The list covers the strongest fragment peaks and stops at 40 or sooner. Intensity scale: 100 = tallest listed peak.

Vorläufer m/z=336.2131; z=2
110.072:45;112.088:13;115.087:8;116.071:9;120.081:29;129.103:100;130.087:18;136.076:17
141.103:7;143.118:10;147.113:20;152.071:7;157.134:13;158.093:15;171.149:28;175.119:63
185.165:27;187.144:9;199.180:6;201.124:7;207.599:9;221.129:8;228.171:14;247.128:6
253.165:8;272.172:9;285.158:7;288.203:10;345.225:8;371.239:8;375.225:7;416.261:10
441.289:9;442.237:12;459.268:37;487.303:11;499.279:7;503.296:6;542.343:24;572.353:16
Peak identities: 175.119 [y1], 288.203 [y2], 345.225 [y3], 572.353 [y6], 158.093 [y1-NH3], 129.103 [a2], 285.158 [internal-GLGG], 112.088 [immonium R-NH3]
Possible sequences:
* VGLGGLR (confidence 0.45)
* LAAAGLR (confidence 0.10)
* IAAAGLR (confidence 0.10)
* other (confidence 0.35)
Neutral mass: 670.412 Da

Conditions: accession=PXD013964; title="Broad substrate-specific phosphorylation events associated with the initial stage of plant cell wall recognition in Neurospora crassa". organism=Neurospora crassa. Sample details: strain: FGSC 2489; genotype: wild type; medium: Vogel's salts, pre-grown on 2% sucrose; treatment: D-xylose; dose: 2 mM; time: 2 minute. Digestion was done with trypsin. Measurements were performed with Q Exactive as the instrument.